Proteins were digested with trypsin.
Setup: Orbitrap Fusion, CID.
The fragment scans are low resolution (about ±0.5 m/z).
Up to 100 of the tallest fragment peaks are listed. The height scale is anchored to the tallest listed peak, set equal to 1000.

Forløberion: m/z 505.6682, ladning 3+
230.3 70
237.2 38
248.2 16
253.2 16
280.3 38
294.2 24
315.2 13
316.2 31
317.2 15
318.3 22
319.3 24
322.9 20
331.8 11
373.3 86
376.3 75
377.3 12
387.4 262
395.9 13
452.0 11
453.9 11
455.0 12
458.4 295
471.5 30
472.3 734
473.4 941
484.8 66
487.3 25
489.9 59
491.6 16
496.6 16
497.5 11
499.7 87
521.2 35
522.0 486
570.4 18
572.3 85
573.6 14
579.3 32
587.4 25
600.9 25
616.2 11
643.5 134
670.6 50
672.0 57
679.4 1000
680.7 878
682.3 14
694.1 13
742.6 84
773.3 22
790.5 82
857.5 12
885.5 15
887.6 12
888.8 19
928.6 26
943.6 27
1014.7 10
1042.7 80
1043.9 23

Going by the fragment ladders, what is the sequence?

The precursor has m/z 505.6682 and charge 3+, which gives a neutral mass of 1513.983 Da.

The y series goes from the C-terminus, and its starting value is water plus a proton (19.018):
y1 376.3: +357.3 = K(+229.16)
y2 473.4: +97.1 = P
y3 572.3: +98.9 = V
y(n) 742.6: +170.3 = a gap (could be A + V, or G + L/I, in either order)
y(n) 928.6: +186.0 = a gap (could be W, or A + D, or E + G, or S + V, in either order)
Remaining mass between the last y ion and MH+: 586.4 = K(+229.16) with the terminal +229.16

Reading the b ions from the N-terminus, with a proton (1.007) as the start:
b1 587.4: +586.4 = K(+229.16) with the terminal +229.16
b(n) 943.6: +356.2 = a gap that this step does not resolve
b(n) 1042.7: +99.1 = V
Last b -> MH+ - H2O (whole peptide): 454.3 = a gap (could be K(+229.16) + P, in either order)

From these steps alone: (+229.16)-K(+229.16)(186.0 Da)(170.3 Da)VPK(+229.16).

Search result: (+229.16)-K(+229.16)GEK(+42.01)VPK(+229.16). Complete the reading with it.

GE weighs 186.064, for the gap of 186.0.
K(+42.01) weighs 170.106, for the gap of 170.3.
The peptide's calculated mass is 1513.980 Da.

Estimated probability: 98%
Marked peaks: 376.3 = y1, 473.4 = y2, 237.2 = y2 2+, 572.3 = y3, 742.6 = y4, 928.6 = y6, 587.4 = b1, 294.2 = b1 2+, 387.4 = b3 2+, 943.6 = b4, 472.3 = b4 2+, 1042.7 = b5, 522.0 = b5 2+, 499.7 = precursor-H2O 3+, 377.3 = y1 isotope, 1043.9 = b5 isotope